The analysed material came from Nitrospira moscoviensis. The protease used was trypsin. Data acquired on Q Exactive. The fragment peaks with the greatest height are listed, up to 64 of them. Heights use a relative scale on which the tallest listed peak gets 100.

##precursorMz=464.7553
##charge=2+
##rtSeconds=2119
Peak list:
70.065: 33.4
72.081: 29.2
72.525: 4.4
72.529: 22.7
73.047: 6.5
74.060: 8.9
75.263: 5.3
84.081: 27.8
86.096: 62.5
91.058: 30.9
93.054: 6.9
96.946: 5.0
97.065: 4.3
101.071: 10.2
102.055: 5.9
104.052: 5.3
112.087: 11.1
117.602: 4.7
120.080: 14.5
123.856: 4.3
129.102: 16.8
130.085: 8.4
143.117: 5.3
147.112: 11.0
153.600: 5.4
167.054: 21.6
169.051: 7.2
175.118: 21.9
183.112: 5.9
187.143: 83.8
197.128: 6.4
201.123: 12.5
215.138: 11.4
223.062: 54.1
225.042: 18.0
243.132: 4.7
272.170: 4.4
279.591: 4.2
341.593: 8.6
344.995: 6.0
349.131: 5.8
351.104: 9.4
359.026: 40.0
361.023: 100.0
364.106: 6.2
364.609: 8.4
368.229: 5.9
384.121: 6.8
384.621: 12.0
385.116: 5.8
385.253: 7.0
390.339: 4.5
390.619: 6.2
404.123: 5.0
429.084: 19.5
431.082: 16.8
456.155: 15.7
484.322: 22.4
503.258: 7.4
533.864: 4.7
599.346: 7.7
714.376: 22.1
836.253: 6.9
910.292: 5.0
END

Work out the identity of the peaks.
70.065 [P immonium] | 72.081 [V immonium] | 74.060 [a1] | 86.096 [L/I immonium] | 112.087 [R-17 immonium] | 175.118 [y1] | 187.143 [a2] | 197.128 [b2-18] | 215.138 [b2] | 368.229 [y3-17] | 385.253 [y3] | 484.322 [y4] | 599.346 [y5] | 714.376 [y6]

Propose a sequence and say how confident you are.
TIDDVPLR, probability 0.99

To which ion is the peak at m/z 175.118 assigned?
Ion y1 is the peak at m/z 175.118: the last residue (R), charge 1+.

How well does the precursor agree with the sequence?
The expected m/z is 464.7585, making the error -7.0 ppm.

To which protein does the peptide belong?
Phosphoglycerate kinase (pgk, A0A0K2G913), residues 7 to 14.